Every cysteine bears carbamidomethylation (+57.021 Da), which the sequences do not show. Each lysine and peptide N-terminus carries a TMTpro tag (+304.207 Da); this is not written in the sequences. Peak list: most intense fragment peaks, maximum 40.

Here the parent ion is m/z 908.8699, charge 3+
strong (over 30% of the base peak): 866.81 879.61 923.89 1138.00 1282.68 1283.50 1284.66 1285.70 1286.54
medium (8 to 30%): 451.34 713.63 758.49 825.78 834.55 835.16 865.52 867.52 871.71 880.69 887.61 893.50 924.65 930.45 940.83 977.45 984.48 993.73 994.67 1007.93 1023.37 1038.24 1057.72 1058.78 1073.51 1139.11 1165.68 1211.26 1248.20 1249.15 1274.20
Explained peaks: y1 +K 451.34, y5 879.61, y6 +N 993.73, y7++ +K 713.63, y9++ +EI 834.55, y12++ +LAD 984.48, b5 758.49, b6 +L 871.71, b8 +AD 1057.72, b11++ +EIK 866.81, b12++ +N 923.89, b14++ +PA 1007.93, b15++ +M 1073.51, b16++ +E 1138.00, y9-H2O++ 825.78, y5 isotope 880.69, y6 isotope 994.67, b8 isotope 1058.78
Possible identities:
1. SGPVILADEIKNPAMEK, probability 99%
Mods: only the fixed ones
Molecular formula: C103[13C]21H209N23[15N]6O35S
Mass error: +6.1 ppm
Protein: Arfaptin-1 (ARFIP1, P53367)

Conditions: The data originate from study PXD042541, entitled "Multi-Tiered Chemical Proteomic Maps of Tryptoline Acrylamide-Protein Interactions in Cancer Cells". Organism(s): Homo sapiens. Sample conditions: strain: Ramos; material: cells. Protease for the digest: trypsin. Which fragmentation method? CID. Low-resolution MS/MS; allow 0.5 m/z on fragment masses.